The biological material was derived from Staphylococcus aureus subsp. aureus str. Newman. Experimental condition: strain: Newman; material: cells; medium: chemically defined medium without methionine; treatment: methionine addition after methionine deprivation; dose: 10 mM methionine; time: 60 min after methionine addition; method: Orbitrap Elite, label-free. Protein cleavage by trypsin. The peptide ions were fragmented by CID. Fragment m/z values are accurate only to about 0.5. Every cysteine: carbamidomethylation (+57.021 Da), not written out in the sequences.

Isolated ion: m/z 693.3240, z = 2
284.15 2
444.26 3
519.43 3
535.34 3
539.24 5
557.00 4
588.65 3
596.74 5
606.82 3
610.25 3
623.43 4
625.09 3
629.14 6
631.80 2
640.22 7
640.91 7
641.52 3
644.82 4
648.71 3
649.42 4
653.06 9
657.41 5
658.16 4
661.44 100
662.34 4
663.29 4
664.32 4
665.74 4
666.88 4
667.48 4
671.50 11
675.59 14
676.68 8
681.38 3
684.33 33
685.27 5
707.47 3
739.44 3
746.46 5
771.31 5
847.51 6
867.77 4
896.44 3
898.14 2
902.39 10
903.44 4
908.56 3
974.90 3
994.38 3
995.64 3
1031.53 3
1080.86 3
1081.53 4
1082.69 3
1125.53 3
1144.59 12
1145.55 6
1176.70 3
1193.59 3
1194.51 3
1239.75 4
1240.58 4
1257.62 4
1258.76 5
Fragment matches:
539.24  y(4)
640.22  y(5)
684.33  p-H2O++
746.46  b(6)
771.31  y(6)
847.51  b(7)
902.39  y(7)
903.44  y(7) M+1
994.38  b(8)
1125.53  b(9)
1144.59  y(9)
1145.55  y(9) M+1
1257.62  y(10)
Hits:
1. KINQMMTM[Oxidation]MNK (strong)
2. KINQMMTMM[Oxidation]NK (very weak)
Localization is not certain.
PTMs: oxidation on M8; Molecular formula: C55H100N16O17S4; Mass error: -0.1 ppm; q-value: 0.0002; Source protein: UPF0154 protein SAV1343 (SAV1343, P67290); Residues whose order the peaks leave open: N3-Q4, N10-K11